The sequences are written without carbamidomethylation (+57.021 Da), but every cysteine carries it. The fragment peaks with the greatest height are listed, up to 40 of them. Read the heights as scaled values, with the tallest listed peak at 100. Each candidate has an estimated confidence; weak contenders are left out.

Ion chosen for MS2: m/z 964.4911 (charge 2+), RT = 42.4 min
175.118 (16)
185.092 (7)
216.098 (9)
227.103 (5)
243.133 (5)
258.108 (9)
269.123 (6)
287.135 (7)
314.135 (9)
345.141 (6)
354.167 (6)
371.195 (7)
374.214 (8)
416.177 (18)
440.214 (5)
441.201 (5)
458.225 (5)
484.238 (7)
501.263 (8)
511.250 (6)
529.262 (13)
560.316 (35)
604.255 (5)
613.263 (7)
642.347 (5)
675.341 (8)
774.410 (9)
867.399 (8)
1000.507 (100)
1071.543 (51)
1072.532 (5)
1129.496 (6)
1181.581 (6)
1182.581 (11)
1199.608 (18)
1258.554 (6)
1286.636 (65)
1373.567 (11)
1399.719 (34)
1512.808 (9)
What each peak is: none made
What it could be: no peptide assigned
Measured neutral mass: 1926.968 Da

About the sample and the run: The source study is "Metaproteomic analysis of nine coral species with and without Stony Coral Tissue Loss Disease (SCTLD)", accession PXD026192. Conditions of this sample: organism: Dichocoenia stokesii; material: coral nubbin (tissue with skeleton). The digest was prepared with trypsin. Acquisition was done on Orbitrap Fusion Lumos.